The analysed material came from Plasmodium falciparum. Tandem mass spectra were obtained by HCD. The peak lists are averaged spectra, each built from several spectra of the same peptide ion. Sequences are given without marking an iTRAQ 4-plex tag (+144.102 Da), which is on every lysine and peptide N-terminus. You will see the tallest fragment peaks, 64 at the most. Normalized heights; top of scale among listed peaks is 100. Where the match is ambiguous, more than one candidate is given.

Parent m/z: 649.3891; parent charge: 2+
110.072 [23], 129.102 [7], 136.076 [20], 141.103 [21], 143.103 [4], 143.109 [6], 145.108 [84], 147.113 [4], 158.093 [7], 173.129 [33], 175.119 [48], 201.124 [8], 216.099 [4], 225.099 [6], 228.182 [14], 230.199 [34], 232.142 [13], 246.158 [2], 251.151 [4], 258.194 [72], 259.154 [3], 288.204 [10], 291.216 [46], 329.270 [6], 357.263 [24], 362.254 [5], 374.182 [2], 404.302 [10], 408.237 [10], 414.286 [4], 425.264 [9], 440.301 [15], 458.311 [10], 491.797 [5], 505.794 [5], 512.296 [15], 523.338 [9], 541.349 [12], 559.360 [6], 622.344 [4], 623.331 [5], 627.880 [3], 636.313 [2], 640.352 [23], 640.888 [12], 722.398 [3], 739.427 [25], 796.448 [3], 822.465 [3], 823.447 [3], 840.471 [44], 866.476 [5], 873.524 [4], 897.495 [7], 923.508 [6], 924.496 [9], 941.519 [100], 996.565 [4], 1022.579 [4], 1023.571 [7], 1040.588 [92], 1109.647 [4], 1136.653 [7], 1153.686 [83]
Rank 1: LVTTVQSHIR
ID confidence: secure
Close rivals: nothing close
Mods: only the fixed ones | Chemical formula: C54[13C]3H100N17[15N]O16 | Calculated mass: 1296.7636 Da | Source protein: Thioredoxin reductase (TRXR, P61076) | Location: 206-215 | Species: Plasmodium falciparum | Order not fixed by the main ion series: none
Assigned peaks:
* 175.119 = y1
* 288.204 = y2
* 425.264 = y3
* 512.296 = y4
* 640.352 = y5
* 739.427 = y6
* 840.471 = y7
* 941.519 = y8
* 1040.588 = y9
* 258.194 = b1
* 357.263 = b2
* 458.311 = b3
* 559.360 = b4
* 873.524 = b7
* 505.794 = b8^2
* 158.093 = y1-17
* 408.237 = y3-17
* 622.344 = y5-18
* 623.331 = y5-17
* 722.398 = y6-17
* 822.465 = y7-18
* 823.447 = y7-17
* 923.508 = y8-18
* 924.496 = y8-17
* 1022.579 = y9-18
* 1023.571 = y9-17
* 440.301 = b3-18
* 541.349 = b4-18
* 230.199 = a1
* 329.270 = a2
* 173.129 = int. VT-28
* 201.124 = int. VT
* 216.099 = int. QS
* 225.099 = int. SH
* 251.151 = int. HI
* 110.072 = imm. H
* 145.108 = whole tag